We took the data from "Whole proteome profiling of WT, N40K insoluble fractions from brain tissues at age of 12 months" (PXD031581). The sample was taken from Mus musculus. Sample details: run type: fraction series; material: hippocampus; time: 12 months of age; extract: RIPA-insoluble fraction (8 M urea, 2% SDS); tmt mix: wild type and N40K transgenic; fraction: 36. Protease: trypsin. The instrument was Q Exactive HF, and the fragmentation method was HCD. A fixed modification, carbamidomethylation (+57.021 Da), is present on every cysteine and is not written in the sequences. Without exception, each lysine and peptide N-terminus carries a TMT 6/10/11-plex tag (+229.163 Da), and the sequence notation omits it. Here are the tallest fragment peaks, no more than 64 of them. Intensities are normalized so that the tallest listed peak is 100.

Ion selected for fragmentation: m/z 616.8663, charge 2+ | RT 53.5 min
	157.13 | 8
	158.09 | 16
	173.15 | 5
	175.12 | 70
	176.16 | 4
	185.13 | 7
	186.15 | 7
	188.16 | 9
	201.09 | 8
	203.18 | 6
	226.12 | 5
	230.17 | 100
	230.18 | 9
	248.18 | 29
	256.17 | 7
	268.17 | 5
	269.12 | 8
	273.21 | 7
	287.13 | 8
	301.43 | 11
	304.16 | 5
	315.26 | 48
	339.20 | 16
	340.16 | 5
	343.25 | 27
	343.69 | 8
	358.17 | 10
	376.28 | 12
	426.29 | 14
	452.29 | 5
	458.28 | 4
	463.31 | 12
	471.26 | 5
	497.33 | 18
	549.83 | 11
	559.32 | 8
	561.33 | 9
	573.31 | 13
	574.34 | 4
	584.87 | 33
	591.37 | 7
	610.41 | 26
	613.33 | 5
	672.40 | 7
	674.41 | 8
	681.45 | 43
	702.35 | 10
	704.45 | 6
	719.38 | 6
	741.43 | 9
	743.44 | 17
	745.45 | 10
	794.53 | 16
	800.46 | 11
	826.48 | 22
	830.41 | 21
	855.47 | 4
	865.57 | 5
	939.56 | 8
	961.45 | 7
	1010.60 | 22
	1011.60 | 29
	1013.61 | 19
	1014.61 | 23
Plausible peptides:
* LM[Oxidation]ALALAER (confidence 99%)
Elemental formula: C51[13C]4H98N13[15N]O15S; Calculated mass: 1231.7161 Da; Precursor mass error: +1.6 ppm; Intensity explained: 57%; Cleavages seen: 7 of 8; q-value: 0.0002; Source protein: Rho GTPase-activating protein 33 (Arhgap33, Q80YF9); Residues: 919-927; Species: Mus musculus; Order not shown by the fragments: L6-A7
What each peak is:
158.09,y1-NH3
175.12,y1
230.17,tag ion
256.17,int ALA
287.13,y2-NH3
304.16,y2
315.26,a1
343.25,b1
358.17,y3-NH3
426.29,b2-CH4SO
471.26,y4-NH3
497.33,b3-CH4SO
559.32,y5
561.33,b3
584.87,prec-CH4SO^2
610.41,b4-CH4SO
672.40,y6
674.41,b4
681.45,b5-CH4SO
743.44,y7
745.45,b5
794.53,b6-CH4SO
826.48,y8-CH4SO
865.57,b7-CH4SO
Looks chimeric with: EVDEQMLAIQSK (3+, m/z 617.01): y1 376.28, b2 458.28, y2 463.31, b3 573.31, y3 591.37, b4 702.35, y4 704.45, b5 830.41, b6 961.45